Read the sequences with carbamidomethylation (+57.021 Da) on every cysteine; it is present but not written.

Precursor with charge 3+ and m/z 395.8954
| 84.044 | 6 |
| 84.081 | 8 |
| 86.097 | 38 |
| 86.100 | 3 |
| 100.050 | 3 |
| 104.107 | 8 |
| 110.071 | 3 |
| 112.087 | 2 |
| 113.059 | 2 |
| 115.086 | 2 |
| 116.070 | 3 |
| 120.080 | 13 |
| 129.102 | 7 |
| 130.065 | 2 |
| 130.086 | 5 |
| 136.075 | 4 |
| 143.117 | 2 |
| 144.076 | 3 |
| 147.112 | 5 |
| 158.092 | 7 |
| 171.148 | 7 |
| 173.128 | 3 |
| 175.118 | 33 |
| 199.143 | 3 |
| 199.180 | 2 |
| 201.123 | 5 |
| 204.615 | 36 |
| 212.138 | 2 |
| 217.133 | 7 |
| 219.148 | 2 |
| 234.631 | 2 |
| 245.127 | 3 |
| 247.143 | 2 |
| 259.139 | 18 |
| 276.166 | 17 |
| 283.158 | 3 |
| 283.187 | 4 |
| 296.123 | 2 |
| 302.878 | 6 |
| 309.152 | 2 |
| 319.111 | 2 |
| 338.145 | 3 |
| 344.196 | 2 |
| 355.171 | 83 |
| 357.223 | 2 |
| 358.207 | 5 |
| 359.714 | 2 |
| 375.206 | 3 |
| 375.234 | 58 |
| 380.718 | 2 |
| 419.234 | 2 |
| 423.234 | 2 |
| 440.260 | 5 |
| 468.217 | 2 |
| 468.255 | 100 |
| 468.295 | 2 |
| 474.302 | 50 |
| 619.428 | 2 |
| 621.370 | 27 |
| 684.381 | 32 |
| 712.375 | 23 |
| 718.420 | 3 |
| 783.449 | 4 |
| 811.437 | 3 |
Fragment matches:
175.12	y1
276.17	y2
375.23	y3
474.30	y4
621.37	y5
718.42	y6
359.71	y6++
355.17	b3
468.26	b4
234.63	b4++
283.16	b5++
712.38	b6
811.44	b7
158.09	y1-NH3
259.14	y2-NH3
357.22	y3-H2O
358.21	y3-NH3
338.15	b3-NH3
440.26	a4
684.38	a6
783.45	a7
171.15	internal VV-CO
173.13	internal VT-CO
199.14	internal VV
201.12	internal VT
217.13	internal PF-CO
219.15	internal FV-CO
245.13	internal PF
247.14	internal FV
344.20	internal PFV
86.10	immonium L/I
112.09	immonium R-NH3
120.08	immonium F
Proposed peptides:
  (+26.02)-RGDLPFVVTR	80%
Measured neutral mass: 1184.664 Da

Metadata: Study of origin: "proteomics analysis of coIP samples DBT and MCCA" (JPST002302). The specimen is from Mus musculus. Sample conditions: genotype: wild type; treatment: anti-MCCA antibody pull-down. The proteins were cleaved with trypsin. Spectra were recorded on Q Exactive using HCD fragmentation.